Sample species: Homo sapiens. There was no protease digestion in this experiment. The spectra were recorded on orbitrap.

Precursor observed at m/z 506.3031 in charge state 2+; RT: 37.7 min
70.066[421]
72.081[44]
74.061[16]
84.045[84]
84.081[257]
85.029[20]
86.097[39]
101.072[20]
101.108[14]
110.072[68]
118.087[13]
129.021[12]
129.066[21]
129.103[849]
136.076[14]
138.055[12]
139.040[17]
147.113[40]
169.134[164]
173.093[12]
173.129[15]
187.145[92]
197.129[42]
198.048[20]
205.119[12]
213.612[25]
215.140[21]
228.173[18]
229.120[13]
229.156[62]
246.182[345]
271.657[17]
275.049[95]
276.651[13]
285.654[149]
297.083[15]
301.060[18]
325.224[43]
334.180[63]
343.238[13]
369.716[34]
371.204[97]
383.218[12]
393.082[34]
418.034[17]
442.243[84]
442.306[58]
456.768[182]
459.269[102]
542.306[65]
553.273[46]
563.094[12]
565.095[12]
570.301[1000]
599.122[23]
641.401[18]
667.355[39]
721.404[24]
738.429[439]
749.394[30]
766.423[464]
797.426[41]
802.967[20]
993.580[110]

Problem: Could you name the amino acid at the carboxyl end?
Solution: Valine, written V.

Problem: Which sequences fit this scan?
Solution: RVDAQPVKV (99%)

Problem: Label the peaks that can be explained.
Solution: {"imm. P": 70.066, "imm. V": 72.081, "imm. Q-NH3": 84.045, "imm. K-NH3": 84.081, "imm. Q": 101.072, "imm. K": 101.108, "y1": 118.087, "internal PV-CO": 169.134, "internal PV": 197.129, "y2-H2O": 228.173, "y2-NH3": 229.156, "y2": 246.182, "b5-H2O(2+)": 276.651, "b5(2+)": 285.654, "internal PVK": 325.224, "b6(2+)": 334.180, "y7-H2O(2+)": 369.716, "b3": 371.204, "b4": 442.243, "y4": 442.306, "a5": 542.306, "b5-NH3": 553.273, "b5": 570.301, "y6": 641.401, "b6": 667.355, "a7": 738.429, "b7-NH3": 749.394, "b7": 766.423}

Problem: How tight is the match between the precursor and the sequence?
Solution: The theoretical value, m/z 506.3009, yields a relative error of +4.3 ppm.

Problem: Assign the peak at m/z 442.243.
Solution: The ion observed at m/z 442.243 is b4. It represents the first 4 residues (RVDA), charge 1+.

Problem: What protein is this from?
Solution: Deoxyhypusine synthase (DHPS, P49366), residues 331 to 339.